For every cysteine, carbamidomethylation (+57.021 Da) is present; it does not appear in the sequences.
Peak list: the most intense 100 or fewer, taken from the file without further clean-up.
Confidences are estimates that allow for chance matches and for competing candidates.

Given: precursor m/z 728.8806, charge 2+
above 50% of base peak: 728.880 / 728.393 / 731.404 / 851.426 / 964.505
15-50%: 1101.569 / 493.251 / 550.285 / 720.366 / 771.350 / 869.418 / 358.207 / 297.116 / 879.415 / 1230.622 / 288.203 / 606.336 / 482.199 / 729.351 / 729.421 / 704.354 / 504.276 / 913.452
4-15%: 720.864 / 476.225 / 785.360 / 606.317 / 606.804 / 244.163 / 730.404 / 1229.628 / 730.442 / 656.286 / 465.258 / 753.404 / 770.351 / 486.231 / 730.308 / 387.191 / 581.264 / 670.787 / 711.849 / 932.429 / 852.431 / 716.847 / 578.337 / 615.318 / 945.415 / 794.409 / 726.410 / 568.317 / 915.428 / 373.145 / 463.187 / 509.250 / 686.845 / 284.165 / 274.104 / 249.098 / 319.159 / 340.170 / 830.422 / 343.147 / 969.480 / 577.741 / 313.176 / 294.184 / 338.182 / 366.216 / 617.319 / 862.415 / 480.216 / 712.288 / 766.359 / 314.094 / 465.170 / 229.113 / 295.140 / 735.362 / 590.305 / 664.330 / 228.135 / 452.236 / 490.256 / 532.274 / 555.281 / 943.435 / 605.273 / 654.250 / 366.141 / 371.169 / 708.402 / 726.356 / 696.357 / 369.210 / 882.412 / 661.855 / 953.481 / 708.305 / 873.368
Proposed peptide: NIQHLFAESELR, very high
PTMs: none; Formula: C64H101N19O20; Calculated monoisotopic mass: 1455.7470 Da; Precursor error: -0.3 ppm; Matched intensity: 37%; Bonds covered: 7 of 11; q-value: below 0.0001; Neutral mass: 1455.747 Da
Assignments:
  288.203 y2
  504.276 y4
  704.354 y6
  851.426 y7
  964.505 y8
  1101.569 y9
  1229.628 y10
  615.318 y10++
  228.135 b2
  493.251 b4
  606.336 b5
  753.404 b6
  953.481 b8
  606.317 y10-H2O++
  606.804 y10-NH3++
  338.182 b3-H2O
  476.225 b4-NH3
  465.258 a4
  578.337 a5
  720.366 precursor-NH3++
  728.880 precursor++
  720.864 precursor-NH3++ iso1
  852.431 y7 iso1

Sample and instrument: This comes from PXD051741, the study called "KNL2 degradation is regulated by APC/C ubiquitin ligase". The biological material was derived from Arabidopsis thaliana. Experimental condition: extract: IgG bead affinity purification, in-gel tryptic digest. The peptides come from proteins digested with trypsin. Data were collected on maXis.